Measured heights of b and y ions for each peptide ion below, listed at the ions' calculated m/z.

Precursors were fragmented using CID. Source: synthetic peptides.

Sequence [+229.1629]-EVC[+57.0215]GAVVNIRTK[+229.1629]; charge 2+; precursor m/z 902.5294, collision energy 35
  (359.213,74) b(1)
  (376.276,24) y(1)
  (458.281,44) b(2)
  (477.323,15) y(2)
  (565.366,3) y(8)(2+)
  (593.877,3) y(9)(2+)
  (618.312,26) b(3)
  (633.424,21) y(3)
  (664.371,21) b(10)(2+)
  (673.892,26) y(10)(2+)
  (675.333,26) b(4)
  (714.895,9) b(11)(2+)
  (723.427,100) y(11)(2+)
  (746.509,71) y(4)
  (845.439,62) b(6)
  (860.552,56) y(5)
  (944.507,44) b(7)
  (959.620,53) y(6)
  (1058.550,53) b(8)
  (1129.725,18) y(8)
  (1171.634,15) b(9)
  (1186.747,50) y(9)
  (1327.735,18) b(10)
  (1346.778,100) y(10)
  (1428.783,24) b(11)
  (1445.846,76) y(11)

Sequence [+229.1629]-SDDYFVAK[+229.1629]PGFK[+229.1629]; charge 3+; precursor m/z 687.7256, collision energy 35
  (317.202,3) b(1)
  (376.276,7) y(1)
  (432.229,18) b(2)
  (517.842,15) y(5)(2+)
  (523.344,6) y(2)
  (547.256,57) b(3)
  (553.360,18) y(6)(2+)
  (580.366,6) y(3)
  (602.895,9) y(7)(2+)
  (676.429,9) y(8)(2+)
  (677.418,100) y(4)
  (692.879,7) b(8)(2+)
  (710.319,8) b(4)
  (741.406,2) b(9)(2+)
  (757.960,71) y(9)(2+)
  (769.916,3) b(10)(2+)
  (815.474,26) y(10)(2+)
  (843.451,6) b(11)(2+)
  (857.388,14) b(5)
  (872.987,8) y(11)(2+)
  (956.456,16) b(6)
  (1027.493,13) b(7)
  (1034.676,4) y(5)
  (1105.713,4) y(6)
  (1204.782,1) y(7)
  (1384.751,4) b(8)

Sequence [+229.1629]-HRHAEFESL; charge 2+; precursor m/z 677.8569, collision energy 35
  (348.177,1) y(3)
  (366.217,6) b(4)(2+)
  (367.229,6) b(1)
  (416.695,5) y(7)(2+)
  (430.738,39) b(5)(2+)
  (495.245,7) y(4)
  (504.272,18) b(6)(2+)
  (523.330,8) b(2)
  (568.794,100) b(7)(2+)
  (612.310,44) b(8)(2+)
  (624.288,5) y(5)
  (660.389,48) b(3)
  (731.426,5) b(4)
  (832.384,7) y(7)
  (860.469,5) b(5)
  (988.485,7) y(8)
  (1007.537,1) b(6)
  (1136.580,1) b(7)

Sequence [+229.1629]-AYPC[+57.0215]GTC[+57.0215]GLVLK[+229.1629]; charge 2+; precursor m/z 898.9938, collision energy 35
  (301.207,25) b(1)
  (376.276,30) y(1)
  (459.786,1) y(6)(2+)
  (464.271,56) b(2)
  (489.360,30) y(2)
  (561.323,2) b(3)
  (588.428,19) y(3)
  (667.362,15) y(10)(2+)
  (701.512,7) y(4)
  (721.354,7) b(4)
  (748.894,24) y(11)(2+)
  (758.534,13) y(5)
  (778.376,5) b(5)
  (879.423,10) b(6)
  (918.564,15) y(6)
  (1019.612,7) y(7)
  (1039.454,5) b(7)
  (1076.634,17) y(8)
  (1096.475,8) b(8)
  (1209.559,16) b(9)
  (1236.664,8) y(9)
  (1308.628,23) b(10)
  (1333.717,100) y(10)
  (1421.712,19) b(11)
  (1496.780,15) y(11)

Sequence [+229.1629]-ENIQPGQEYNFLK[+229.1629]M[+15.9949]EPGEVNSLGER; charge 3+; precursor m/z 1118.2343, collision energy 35
  (473.256,17) b(2)
  (586.340,25) b(3)
  (714.398,83) b(4)
  (774.410,17) y(7)
  (996.531,17) b(7)
  (1010.549,50) b(13)(2+)
  (1057.527,75) y(10)
  (1084.067,8) b(14)(2+)
  (1148.588,25) b(15)(2+)
  (1186.570,8) y(11)
  (1288.637,83) b(9)
  (1290.146,25) b(18)(2+)
  (1320.152,100) y(21)(2+)
  (1333.605,8) y(12)
  (1396.702,8) b(20)(2+)
  (1440.724,17) y(23)(2+)
  (1497.745,17) y(24)(2+)
  (1549.748,8) b(11)
  (1589.792,25) b(24)(2+)

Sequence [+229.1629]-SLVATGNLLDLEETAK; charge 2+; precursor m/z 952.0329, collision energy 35
  (317.202,8) b(1)
  (319.198,6) y(3)
  (430.286,35) b(2)
  (448.240,14) y(4)
  (459.743,6) y(8)(2+)
  (516.285,1) y(9)(2+)
  (529.355,44) b(3)
  (573.306,2) y(10)(2+)
  (577.283,10) y(5)
  (600.392,40) b(4)
  (601.817,3) y(11)(2+)
  (652.341,4) y(12)(2+)
  (687.859,16) y(13)(2+)
  (690.367,44) y(6)
  (701.440,25) b(5)
  (737.393,12) y(14)(2+)
  (758.461,17) b(6)
  (793.935,3) y(15)(2+)
  (805.394,22) y(7)
  (872.504,43) b(7)
  (918.478,19) y(8)
  (985.588,36) b(8)
  (1031.562,7) y(9)
  (1098.672,44) b(9)
  (1145.605,9) y(10)
  (1202.626,24) y(11)
  (1213.699,100) b(10)
  (1303.674,33) y(12)
  (1326.783,31) b(11)
  (1374.711,30) y(13)
  (1455.826,34) b(12)
  (1473.780,19) y(14)
  (1584.868,23) b(13)
  (1586.864,8) y(15)
  (1685.916,10) b(14)
  (1756.953,5) b(15)

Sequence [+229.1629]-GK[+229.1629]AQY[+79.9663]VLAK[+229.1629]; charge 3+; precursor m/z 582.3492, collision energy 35
  (188.642,1) y(1)(2+)
  (287.192,3) b(1)
  (322.728,33) b(2)(2+)
  (330.236,1) y(4)(2+)
  (358.247,37) b(3)(2+)
  (376.276,50) y(1)
  (422.276,50) b(4)(2+)
  (447.313,64) y(2)
  (451.751,4) y(5)(2+)
  (515.780,6) y(6)(2+)
  (543.791,73) b(5)(2+)
  (551.299,16) y(7)(2+)
  (560.397,100) y(3)
  (593.325,34) b(6)(2+)
  (644.450,6) b(2)
  (649.867,95) b(7)(2+)
  (659.465,32) y(4)
  (685.386,44) b(8)(2+)
  (715.487,8) b(3)
  (729.928,8) y(8)(2+)
  (843.545,4) b(4)
  (902.495,11) y(5)
  (1030.554,2) y(6)
  (1101.591,10) y(7)
  (1185.643,1) b(6)
  (1298.727,2) b(7)
  (1369.765,2) b(8)

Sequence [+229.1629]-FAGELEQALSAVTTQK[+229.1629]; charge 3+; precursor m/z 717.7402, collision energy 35
  (376.276,72) y(1)
  (377.239,13) b(1)
  (448.276,3) b(2)
  (482.287,3) y(7)(2+)
  (504.334,89) y(2)
  (505.297,21) b(3)
  (538.829,25) y(8)(2+)
  (574.348,5) y(9)(2+)
  (605.382,100) y(3)
  (634.340,7) b(4)
  (702.898,31) y(11)(2+)
  (706.430,93) y(4)
  (747.424,5) b(5)
  (759.440,2) y(12)(2+)
  (805.498,33) y(5)
  (823.962,2) y(13)(2+)
  (876.535,21) y(6)
  (963.567,11) y(7)
  (1004.525,7) b(7)
  (1075.562,10) b(8)
  (1076.651,8) y(8)
  (1188.646,11) b(9)
  (1275.747,3) y(10)
  (1346.715,5) b(11)